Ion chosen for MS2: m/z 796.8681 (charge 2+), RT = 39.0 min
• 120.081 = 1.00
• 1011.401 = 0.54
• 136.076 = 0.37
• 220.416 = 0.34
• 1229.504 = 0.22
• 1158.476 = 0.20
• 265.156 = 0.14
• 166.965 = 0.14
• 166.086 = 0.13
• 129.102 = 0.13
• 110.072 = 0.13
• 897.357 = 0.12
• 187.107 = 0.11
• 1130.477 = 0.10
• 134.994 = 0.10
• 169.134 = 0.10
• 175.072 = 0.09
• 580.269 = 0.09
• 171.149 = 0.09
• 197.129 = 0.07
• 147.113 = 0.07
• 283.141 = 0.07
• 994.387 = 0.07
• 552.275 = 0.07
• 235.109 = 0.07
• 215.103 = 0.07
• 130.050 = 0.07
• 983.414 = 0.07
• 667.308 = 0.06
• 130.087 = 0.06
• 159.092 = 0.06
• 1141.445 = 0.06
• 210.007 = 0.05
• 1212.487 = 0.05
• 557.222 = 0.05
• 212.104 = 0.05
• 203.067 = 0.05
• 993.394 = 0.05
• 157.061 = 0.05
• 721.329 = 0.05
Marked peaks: y1 = 166.086, y2 = 265.156, b2 = 215.103, b5 = 580.269, b6 = 667.308, b8 = 897.357, b9 = 1011.401, b10 = 1158.476, b11 = 1229.504, b9-H2O = 993.394, b9-NH3 = 994.387, b10-NH3 = 1141.445, b11-NH3 = 1212.487, a2 = 187.107, a5 = 552.275, a10 = 1130.477, SD-CO internal = 175.072, SD internal = 203.067, imm(H) = 110.072, imm(F) = 120.081
Peptide call: DVLDHSDDNFAVVF 99%
Chemical formula: C71H101N17O25; Theoretical neutral mass: 1591.7155 Da; Mass error: +3.9 ppm; Matched intensity: 62%; Cleavages seen: 9 of 13; Source protein: V-type proton ATPase subunit B (VAPB, Q25691); Protein positions: 202-215; Species: Plasmodium falciparum; Neutral mass: 1591.722 Da; Peptide ends: one end was not made by the enzyme; Residues the ladder does not order: D1-V2, L3-H5

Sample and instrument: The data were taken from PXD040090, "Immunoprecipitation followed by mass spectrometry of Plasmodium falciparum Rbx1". The sample was prepared from Plasmodium falciparum 3D7. The enzyme used for digestion was trypsin. Instrument: Q Exactive HF, HCD.